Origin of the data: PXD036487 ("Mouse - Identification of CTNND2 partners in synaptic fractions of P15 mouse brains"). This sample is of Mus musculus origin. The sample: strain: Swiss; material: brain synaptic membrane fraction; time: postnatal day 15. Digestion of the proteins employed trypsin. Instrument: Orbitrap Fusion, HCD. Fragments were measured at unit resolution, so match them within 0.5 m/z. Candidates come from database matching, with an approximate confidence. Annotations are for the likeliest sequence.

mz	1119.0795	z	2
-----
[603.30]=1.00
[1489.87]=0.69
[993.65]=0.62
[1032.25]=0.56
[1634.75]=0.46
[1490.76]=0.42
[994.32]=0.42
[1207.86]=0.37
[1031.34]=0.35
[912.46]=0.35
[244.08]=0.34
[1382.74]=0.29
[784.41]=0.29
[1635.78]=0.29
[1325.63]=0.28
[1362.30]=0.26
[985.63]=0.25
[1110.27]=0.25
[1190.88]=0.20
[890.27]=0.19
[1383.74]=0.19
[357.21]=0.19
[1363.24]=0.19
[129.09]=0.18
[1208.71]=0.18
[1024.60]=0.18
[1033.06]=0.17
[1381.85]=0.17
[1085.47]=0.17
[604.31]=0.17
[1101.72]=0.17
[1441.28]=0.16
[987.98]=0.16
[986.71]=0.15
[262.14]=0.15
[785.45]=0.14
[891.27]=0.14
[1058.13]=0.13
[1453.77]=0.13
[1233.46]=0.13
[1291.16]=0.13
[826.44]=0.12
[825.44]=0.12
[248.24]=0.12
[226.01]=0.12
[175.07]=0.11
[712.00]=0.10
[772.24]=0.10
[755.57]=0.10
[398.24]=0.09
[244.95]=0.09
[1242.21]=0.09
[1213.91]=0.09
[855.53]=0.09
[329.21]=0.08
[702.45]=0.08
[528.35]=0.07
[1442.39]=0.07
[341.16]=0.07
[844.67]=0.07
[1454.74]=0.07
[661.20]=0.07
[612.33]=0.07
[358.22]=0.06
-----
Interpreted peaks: 248.24 is y2 | 603.30 is y5 | 702.45 is y6 | 912.46 is y8 | 1382.74 is y12 | 1453.77 is y13 | 784.41 is b7 | 855.53 is b8 | 1325.63 is b12 | 712.00 is b13^2 | 1634.75 is b15 | 129.09 is y1-H2O | 1024.60 is y9-NH3 | 1110.27 is parent-H2O^2 | 604.31 is y5 13C | 785.45 is b7 13C | 1383.74 is y12 13C | 1454.74 is y13 13C | 1635.78 is b15 13C
Proposed peptide: LAARQEDAPMIEPLVPEETK
Reliability: very likely, 90%
PTMs: none; Bond coverage: 7 of 19; Observed mass: 2236.144 Da